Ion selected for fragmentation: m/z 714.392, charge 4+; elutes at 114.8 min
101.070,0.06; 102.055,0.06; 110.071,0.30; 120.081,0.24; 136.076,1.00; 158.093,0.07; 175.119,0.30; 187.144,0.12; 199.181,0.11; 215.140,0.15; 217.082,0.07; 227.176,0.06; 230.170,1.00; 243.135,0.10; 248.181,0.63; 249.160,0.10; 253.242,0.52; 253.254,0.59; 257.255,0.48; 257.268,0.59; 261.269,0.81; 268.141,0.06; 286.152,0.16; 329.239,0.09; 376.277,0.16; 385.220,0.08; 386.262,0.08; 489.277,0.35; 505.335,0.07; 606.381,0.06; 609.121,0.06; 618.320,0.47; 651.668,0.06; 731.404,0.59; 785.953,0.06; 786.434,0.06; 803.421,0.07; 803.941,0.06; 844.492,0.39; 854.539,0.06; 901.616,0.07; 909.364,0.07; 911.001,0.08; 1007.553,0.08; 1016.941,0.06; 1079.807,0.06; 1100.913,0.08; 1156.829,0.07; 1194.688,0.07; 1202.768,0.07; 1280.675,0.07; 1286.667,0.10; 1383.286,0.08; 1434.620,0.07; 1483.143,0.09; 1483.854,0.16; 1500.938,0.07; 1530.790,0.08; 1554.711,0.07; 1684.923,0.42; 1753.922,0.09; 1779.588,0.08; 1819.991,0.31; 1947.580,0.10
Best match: LTFK(tmt)YEK(tmt)DSNYYLLESVQR
Match confidence: very high
Mods: a TMT 6/10/11-plex tag on K4 and a TMT 6/10/11-plex tag on K7
Monoisotopic mass: 2853.5318 Da
Bond coverage: 10 of 18
Neutral mass: 2853.539 Da
Fragment ions: Imm-Y = 136.076, intact tag = 230.170, y6 = 731.404, y5 = 618.320, b10 = 1684.923, y7 = 844.492, y4 = 489.277, y1 = 175.119, Imm-F = 120.081, b8 = 1483.854, y2-NH3 = 286.152, b2 = 215.140, a2 = 187.144, y8 = 1007.553, y3-NH3 = 385.220, y1-NH3 = 158.093, int. TFK(tmt) = 606.381, Imm-E = 102.055, b9^2+ = 785.953, Imm-Q = 101.070

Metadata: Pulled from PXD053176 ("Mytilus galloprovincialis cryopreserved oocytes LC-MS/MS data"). The biological material was derived from Mytilus galloprovincialis. Conditions of this sample: material: oocytes; multiplexed conditions: seawater control, DMSO 1.5 M, ethylene glycol 1.5 M, each cryoprotectant with flash freezing or monitored slow freezing; fraction: 8. Proteins were subjected to digestion with trypsin. Instrument = LTQ Orbitrap Elite.